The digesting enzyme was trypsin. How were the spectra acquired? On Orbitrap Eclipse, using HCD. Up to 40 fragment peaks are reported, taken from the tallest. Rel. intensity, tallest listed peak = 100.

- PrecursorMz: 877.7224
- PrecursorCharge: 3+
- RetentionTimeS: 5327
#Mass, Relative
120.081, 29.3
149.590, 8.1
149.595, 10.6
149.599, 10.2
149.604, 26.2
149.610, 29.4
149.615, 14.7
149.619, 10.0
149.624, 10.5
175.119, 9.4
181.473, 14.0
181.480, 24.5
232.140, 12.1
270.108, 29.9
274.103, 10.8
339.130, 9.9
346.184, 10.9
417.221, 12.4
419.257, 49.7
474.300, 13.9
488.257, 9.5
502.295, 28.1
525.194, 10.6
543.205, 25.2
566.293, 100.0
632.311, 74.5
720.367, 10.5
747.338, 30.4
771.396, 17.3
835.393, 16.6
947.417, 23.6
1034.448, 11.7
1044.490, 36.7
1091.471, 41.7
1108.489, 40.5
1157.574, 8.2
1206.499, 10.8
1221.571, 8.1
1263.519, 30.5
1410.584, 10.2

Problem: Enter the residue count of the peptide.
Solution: 24 amino acid residues.

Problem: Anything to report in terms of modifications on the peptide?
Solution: Yes. The peptide carries the following: a TMTpro tag on the N-terminus and oxidation on M2.

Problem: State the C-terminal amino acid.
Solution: R, that is, arginine.

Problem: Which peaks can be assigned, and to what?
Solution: y1 at 175.119; y2 at 232.140; y3 at 346.184; y4 at 417.221; y5 at 488.257; y7 at 632.311; y8 at 747.338; y10 at 947.417; y11 at 1034.448; y12 at 1091.471; y13 at 1206.499; y14 at 1263.519; y15 at 1410.584; b1 at 419.257; b2 at 566.293; b4 at 720.367; b5 at 835.393; b8 at 1108.489; b9 at 1221.571; b2-CH4SO at 502.295; b5-CH4SO at 771.396; b8-CH4SO at 1044.490; b9-CH4SO at 1157.574; PGD internal at 270.108; DSA internal at 274.103; PGDSAD internal at 543.205; immonium F at 120.081

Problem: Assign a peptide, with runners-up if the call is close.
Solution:
1. (+304.21)-NM(+15.99)PGDSADLFGDGSAEDGSAANGR, 99%

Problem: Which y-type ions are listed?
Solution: y1, y2, y3, y4, y5, y7, y8, y10, y11, y12, y13, y14 and y15.

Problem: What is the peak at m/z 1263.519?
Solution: The signal at m/z 1263.519 corresponds to y14, namely the last 14 residues (GDGSAEDGSAANGR), charge 1+.